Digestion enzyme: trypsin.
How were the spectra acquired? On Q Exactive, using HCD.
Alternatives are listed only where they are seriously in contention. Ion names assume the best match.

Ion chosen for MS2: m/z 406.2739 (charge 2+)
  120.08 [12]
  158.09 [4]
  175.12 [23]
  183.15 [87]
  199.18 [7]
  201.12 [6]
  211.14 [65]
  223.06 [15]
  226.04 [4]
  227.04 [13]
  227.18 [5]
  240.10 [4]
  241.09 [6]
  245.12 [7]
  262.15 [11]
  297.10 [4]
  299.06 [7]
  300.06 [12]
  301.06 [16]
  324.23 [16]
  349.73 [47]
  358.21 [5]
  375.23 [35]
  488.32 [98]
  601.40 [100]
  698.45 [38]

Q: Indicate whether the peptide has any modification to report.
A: No, nothing to report.

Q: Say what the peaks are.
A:
- y1+ +R, 175.12
- y2+ +S, 262.15
- y3+ +L, 375.23
- y4+ +L, 488.32
- y5+ +L, 601.40
- y6+ +P, 698.45
- y6++, 349.73
- b2+ +LP, 211.14
- b3+ +L, 324.23
- y1-NH3+, 158.09
- y2-NH3+, 245.12
- y3-NH3+, 358.21
- a2+, 183.15
- internal-LL-CO, 199.18
- internal-LS, 201.12
- internal-LL, 227.18

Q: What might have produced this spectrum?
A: LPLLLSR
Estimated probability: 99%

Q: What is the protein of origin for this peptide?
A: Megakaryocyte and platelet inhibitory receptor G6b (MPIG6B, O95866), residues 8 to 14; the same sequence is also encoded elsewhere (other genes: 1).